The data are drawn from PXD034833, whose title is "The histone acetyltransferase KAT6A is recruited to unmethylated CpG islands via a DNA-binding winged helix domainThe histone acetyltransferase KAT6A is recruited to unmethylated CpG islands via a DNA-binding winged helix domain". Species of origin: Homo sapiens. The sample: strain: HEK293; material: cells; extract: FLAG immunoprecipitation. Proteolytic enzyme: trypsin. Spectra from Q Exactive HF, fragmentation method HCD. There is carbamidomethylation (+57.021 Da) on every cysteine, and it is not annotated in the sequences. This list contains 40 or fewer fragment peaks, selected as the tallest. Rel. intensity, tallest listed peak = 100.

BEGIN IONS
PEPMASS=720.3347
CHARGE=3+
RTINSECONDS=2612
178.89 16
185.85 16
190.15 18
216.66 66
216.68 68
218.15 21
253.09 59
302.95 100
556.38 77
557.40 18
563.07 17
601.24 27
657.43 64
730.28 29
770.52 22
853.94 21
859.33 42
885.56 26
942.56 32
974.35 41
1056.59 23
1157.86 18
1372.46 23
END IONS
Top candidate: DHANYEEDENGDITPIKAK
ID confidence: confident
Other possibilities: none found
Modified residues: none; Share of listed intensity explained: 58%; Cleavages seen: 12 of 18; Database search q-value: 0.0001; From protein: M-phase phosphoprotein 6 (MPHOSPH6, Q99547); Position in protein: 134-152; Organism: Homo sapiens; Observed mass: 2157.982 Da; Order taken from the database: D1-H2, A3-Y5, P15-K17, A18-K19
Peak labels: y2 = 218.15; b2 = 253.09; y5 = 556.38; b5 = 601.24; y6 = 657.43; b6 = 730.28; y7 = 770.52; b7 = 859.33; y8 = 885.56; y9 = 942.56; b8 = 974.35; y10 = 1056.59; b12-NH3 = 1372.46